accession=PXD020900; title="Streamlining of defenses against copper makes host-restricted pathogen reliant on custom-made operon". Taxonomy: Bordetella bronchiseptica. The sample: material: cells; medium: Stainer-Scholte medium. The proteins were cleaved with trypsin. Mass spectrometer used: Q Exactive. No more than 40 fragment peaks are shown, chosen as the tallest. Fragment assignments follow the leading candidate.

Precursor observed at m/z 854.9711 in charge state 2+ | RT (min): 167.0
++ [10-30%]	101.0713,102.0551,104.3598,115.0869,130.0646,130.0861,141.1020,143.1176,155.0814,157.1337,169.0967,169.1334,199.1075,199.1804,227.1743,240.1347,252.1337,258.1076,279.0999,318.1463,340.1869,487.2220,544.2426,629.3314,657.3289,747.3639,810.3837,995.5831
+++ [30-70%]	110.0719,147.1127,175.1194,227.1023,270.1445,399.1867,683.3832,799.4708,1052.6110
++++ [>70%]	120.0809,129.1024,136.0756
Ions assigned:
* 147.1127 = y1
* 799.4708 = y8
* 995.5831 = y10
* 1052.6110 = y11
* 227.1023 = b2
* 340.1869 = b3
* 487.2220 = b4
* 544.2426 = b5
* 657.3289 = b6
* 129.1024 = y1-H2O
* 130.0861 = y1-NH3
* 199.1075 = a2
* 629.3314 = a6
* 252.1337 = internal PAT-H2O
* 270.1445 = internal PAT
* 318.1463 = internal IM[Oxidation]G
* 101.0713 = imm Q
* 102.0551 = imm E
Sequence: PEIM[Oxidation]GIGPVPATQAALK
Reliability: firm
Mods: oxidation on M4; Elemental formula: C76H129N19O23S; Monoisotopic mass: 1707.9229 Da; Share of listed intensity explained: 47%; Bonds covered: 8 of 16; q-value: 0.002; Source protein: Acetyl-CoA C-acyltransferase (L490_3211, A0ABR4R9I9); Position in protein: 286-302; Neutral mass: 1707.928 Da; Peptide ends: one end was not made by the enzyme; Residues whose order the peaks leave open: P1-E2, P8-V9, P10-L16